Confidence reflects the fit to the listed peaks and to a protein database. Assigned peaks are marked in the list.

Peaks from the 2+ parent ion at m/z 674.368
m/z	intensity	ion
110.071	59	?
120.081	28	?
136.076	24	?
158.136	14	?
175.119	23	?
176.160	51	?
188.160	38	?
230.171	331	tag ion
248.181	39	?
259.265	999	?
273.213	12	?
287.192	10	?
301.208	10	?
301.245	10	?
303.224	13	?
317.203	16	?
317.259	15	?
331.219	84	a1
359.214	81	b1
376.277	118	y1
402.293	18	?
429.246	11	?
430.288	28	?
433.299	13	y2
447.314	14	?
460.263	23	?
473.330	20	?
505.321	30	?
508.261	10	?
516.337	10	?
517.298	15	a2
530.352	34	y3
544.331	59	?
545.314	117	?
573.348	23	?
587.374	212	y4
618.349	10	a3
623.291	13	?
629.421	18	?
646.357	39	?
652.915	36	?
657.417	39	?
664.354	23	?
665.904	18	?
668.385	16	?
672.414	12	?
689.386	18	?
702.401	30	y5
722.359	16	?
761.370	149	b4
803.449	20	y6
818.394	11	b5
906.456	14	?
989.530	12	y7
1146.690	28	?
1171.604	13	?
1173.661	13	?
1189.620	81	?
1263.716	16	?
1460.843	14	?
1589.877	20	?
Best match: [+229.1629]-EWTN[+0.9840]GPGK[+229.1629], probability 99%
Modifications: a TMT 6/10/11-plex tag on the N-terminus, deamidation on N4 and a TMT 6/10/11-plex tag on K8; Chemical formula: C55[13C]8H96N12[15N]2O18; Calculated monoisotopic mass: 1346.7236 Da; Share of listed intensity explained: 34%; Order taken from the database: none

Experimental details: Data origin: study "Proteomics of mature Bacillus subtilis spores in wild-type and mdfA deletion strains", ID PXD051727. Biological source: Bacillus subtilis PY79. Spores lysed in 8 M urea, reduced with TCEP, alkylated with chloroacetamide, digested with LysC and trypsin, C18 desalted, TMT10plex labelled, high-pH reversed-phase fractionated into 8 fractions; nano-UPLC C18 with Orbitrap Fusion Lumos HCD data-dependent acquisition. Experimental condition: strain: PY79; material: mature spores; extract: high pH reversed-phase peptide fraction; fraction: 3. Protease: trypsin.